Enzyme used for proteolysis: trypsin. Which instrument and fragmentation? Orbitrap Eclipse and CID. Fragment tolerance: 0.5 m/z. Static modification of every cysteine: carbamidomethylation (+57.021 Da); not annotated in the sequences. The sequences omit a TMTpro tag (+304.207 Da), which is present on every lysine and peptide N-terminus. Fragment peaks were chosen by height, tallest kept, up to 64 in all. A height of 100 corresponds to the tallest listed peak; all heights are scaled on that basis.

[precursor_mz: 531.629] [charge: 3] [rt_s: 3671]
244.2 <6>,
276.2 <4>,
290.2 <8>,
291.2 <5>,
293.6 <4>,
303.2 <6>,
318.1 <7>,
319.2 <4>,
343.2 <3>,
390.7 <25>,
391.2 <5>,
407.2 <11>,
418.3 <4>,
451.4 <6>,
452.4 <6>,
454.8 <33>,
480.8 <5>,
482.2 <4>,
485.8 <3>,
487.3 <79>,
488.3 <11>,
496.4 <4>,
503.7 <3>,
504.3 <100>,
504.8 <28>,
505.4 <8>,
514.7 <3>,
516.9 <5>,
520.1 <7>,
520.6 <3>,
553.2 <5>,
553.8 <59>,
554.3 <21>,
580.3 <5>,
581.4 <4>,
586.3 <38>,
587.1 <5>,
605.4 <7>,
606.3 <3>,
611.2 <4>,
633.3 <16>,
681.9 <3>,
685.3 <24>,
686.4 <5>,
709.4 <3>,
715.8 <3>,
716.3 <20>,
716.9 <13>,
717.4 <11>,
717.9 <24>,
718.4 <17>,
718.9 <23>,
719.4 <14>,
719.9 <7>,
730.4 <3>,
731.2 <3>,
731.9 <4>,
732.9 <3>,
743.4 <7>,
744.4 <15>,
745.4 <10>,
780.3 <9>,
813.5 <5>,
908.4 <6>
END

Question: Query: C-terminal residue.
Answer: The residue is arginine (R).

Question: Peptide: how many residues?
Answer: A total of 12 residues.

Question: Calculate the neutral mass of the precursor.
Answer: From (m/z − 1.00728) × 3 we get 1591.865 Da.

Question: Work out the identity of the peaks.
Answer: y2 +QR at 303.2, y4 +PS at 487.3, y5 +V at 586.3, y6 +V at 685.3, y6++ at 343.2, y7 +Q at 813.5, y7++ at 407.2, y8++ +F at 480.8, b4 at 633.3, b5 +F at 780.3, b5++ at 390.7, b6 +Q at 908.4, b6++ at 454.8, b7++ +V at 504.3, b8++ +V at 553.8, y4 M+1 at 488.3, y5 M+1 at 587.1, y6 M+1 at 686.4

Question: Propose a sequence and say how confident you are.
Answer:
1) AGEAFQVVPSQR [0.99]

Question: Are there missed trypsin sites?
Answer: None.

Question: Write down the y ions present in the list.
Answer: y2, y4, y5, y6, y7 and y8.

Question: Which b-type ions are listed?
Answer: b4, b5, b6, b7 and b8.

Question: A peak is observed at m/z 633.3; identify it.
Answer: m/z 633.3: b4, the first 4 residues (AGEA), charge 1+.